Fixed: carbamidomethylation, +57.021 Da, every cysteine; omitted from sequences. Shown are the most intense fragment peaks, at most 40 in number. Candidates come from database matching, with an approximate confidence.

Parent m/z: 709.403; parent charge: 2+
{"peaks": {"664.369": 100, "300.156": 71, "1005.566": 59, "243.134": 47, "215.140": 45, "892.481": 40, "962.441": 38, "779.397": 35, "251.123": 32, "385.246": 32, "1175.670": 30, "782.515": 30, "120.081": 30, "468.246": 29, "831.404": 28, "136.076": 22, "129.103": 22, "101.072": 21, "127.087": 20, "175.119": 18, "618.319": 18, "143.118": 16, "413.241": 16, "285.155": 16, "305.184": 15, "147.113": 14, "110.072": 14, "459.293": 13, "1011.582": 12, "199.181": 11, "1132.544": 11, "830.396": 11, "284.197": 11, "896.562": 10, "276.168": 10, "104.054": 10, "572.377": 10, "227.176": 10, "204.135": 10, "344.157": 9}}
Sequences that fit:
1. LEGILLDPVYTGK: 0.99
Modified residues: none
Chemical formula: C66H108N14O20
Theoretical neutral mass: 1416.7864 Da
Explained intensity: 62%
Bond coverage: 10 of 12
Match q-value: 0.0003
Precursor neutral mass: 1416.791 Da
Identified fragments: 129.103 [y1-H2O], 136.076 [imm(Y)], 147.113 [y1], 199.181 [int. IL-CO], 204.135 [y2], 215.140 [a2], 227.176 [int. IL], 243.134 [b2], 284.197 [int. GIL], 300.156 [b3], 305.184 [y3], 385.246 [a4], 413.241 [b4], 468.246 [y4], 664.369 [y6], 779.397 [y7], 892.481 [y8], 1005.566 [y9], 1175.670 [y11]

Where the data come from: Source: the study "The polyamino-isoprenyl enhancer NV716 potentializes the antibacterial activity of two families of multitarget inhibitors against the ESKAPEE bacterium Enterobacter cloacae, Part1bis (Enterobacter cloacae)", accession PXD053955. The specimen is from Enterobacter cloacae. Conditions of this sample: strain: ATCC 23355; material: cell lysate; extract: streptavidin enrichment of click-labelled proteins. Peptides were produced with trypsin as the protease. Note that the instrument was Q Exactive Plus. Fragments with a clear isotope pattern were recalculated as singly charged ions.